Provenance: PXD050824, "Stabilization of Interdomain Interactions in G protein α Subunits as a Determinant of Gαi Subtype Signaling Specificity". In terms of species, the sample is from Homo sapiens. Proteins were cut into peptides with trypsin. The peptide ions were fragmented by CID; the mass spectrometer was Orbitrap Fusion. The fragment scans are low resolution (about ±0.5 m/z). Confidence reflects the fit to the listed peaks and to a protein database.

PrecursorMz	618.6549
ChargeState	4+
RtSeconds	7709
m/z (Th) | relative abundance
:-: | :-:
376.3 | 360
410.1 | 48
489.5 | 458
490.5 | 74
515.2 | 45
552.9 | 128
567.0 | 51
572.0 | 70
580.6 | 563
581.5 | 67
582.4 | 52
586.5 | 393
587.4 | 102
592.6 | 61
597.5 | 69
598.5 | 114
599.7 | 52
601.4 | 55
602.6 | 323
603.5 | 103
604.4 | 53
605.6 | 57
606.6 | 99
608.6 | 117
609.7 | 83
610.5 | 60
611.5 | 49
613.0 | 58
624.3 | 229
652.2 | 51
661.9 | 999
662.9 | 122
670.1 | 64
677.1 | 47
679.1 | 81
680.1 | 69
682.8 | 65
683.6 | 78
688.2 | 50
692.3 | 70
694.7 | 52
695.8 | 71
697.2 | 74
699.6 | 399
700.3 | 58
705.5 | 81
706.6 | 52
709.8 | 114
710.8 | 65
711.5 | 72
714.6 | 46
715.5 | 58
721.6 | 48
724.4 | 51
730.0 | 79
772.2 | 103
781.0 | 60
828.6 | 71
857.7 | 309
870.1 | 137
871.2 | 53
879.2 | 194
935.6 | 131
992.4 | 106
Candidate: [+229.1629]-K[+229.1629]EK[+229.1629]PGSEVLTLLLK[+229.1629] (prob. 0.99)
Elemental formula: C103[13C]16H207N21[15N]4O29
Calculated monoisotopic mass: 2470.5910 Da
Explained intensity: 38%
Cleavages seen: 6 of 13
Protein: Telomere-associated protein RIF1 (RIF1, Q5UIP0)
Observed mass: 2470.590 Da
Stretches of unproven order: K1-V8
Peaks accounted for:
661.9 b12+++
489.5 y2
376.3 y1
602.6 y3
624.3 b11+++
935.6 b11++
552.9 b9+++
992.4 b12++
603.5 y3 iso1
772.2 b8++
490.5 y2 iso1
828.6 b9++
715.5 y4